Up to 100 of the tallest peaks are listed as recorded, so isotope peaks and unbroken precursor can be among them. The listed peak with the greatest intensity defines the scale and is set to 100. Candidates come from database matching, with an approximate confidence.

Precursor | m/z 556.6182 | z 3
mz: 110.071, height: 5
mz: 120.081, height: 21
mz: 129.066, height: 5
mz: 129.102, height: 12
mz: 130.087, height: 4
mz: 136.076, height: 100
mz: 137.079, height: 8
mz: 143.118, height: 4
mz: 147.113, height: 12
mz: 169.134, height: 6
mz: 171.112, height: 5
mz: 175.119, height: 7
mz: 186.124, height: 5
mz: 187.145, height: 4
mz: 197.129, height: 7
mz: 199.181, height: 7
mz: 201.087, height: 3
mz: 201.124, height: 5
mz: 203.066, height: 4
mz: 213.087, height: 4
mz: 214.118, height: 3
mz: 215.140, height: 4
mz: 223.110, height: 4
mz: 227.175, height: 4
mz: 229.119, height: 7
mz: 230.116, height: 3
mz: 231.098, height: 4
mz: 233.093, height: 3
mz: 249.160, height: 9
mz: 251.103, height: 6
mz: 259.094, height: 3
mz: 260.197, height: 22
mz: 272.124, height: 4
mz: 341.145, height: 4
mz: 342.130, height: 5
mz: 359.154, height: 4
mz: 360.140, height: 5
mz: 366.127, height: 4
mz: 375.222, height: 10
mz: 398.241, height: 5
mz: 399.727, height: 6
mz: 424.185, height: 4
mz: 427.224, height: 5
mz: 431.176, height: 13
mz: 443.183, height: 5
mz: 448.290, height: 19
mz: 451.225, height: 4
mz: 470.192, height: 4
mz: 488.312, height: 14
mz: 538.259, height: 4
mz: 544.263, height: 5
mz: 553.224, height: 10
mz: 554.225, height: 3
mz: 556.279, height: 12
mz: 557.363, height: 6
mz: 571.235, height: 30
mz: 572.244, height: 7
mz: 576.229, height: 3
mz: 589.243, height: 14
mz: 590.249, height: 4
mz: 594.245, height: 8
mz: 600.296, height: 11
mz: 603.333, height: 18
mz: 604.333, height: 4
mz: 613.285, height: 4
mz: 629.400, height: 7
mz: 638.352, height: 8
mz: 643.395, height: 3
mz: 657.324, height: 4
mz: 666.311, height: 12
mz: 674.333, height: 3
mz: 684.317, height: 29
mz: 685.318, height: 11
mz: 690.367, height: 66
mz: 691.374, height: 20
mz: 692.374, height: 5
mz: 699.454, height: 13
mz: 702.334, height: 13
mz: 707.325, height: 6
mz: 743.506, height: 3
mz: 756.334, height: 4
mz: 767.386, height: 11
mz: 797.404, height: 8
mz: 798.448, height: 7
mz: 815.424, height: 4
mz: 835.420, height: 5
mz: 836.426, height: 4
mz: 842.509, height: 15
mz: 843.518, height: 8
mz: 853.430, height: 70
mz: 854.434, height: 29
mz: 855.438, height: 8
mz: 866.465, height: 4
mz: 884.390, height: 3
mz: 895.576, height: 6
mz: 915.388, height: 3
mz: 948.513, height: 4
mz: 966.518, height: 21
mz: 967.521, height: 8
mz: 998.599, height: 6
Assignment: AGTEETILYSDIDLK
Estimated probability: 99%
Chemical formula: C73H118N16O28
Theoretical neutral mass: 1666.8301 Da
Intensity explained: 69%
Bonds covered: 12 of 14
Residues whose order the peaks leave open: A1-G2, E5-T6
Assigned peaks: 129.066 b2 | 129.102 y1-18 | 130.087 y1-17 | 136.076 immonium Y | 137.079 immonium Y M+1 | 147.113 y1 | 187.145 internal-TI-28 | 197.129 internal-TI-18 | 199.181 internal-IL-28 | 201.124 internal-DI-28 | 203.066 internal-SD | 213.087 internal-TE-18 | 215.140 internal-TI | 223.110 internal-YS-28 | 227.175 internal-IL | 229.119 internal-DI | 230.116 b3 | 231.098 internal-TE | 233.093 internal-YS-18 | 251.103 internal-YS | 259.094 internal-EE | 260.197 y2 | 341.145 b4-18 | 342.130 internal-TEE-18 | 359.154 b4 | 360.140 internal-TEE | 366.127 internal-YSD | 375.222 y3 | 427.224 y7^2 | 431.176 internal-SDID | 470.192 b5-18 | 488.312 y4 | 571.235 b6-18 | 572.244 b6-18 M+1 | 589.243 b6 | 590.249 b6 M+1 | 603.333 y5 | 604.333 y5 M+1 | 674.333 a7 | 684.317 b7-18 | 685.318 b7-18 M+1 | 690.367 y6 | 691.374 y6 M+1 | 692.374 y6 M+2 | 702.334 b7 | 797.404 b8-18 | 815.424 b8 | 835.420 y7-18 | 836.426 y7-18 M+1 | 853.430 y7 | 854.434 y7 M+1 | 855.438 y7 M+2 | 948.513 y8-18 | 966.518 y8 | 967.521 y8 M+1

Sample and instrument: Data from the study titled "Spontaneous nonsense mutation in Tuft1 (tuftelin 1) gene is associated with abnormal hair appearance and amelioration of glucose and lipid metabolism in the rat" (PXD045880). Taxon: Rattus norvegicus. The sample: strain: BXH6 recombinant inbred; material: liver; genotype: wild type. The digestion used trypsin. Run on Orbitrap Exploris 480, fragmented with HCD.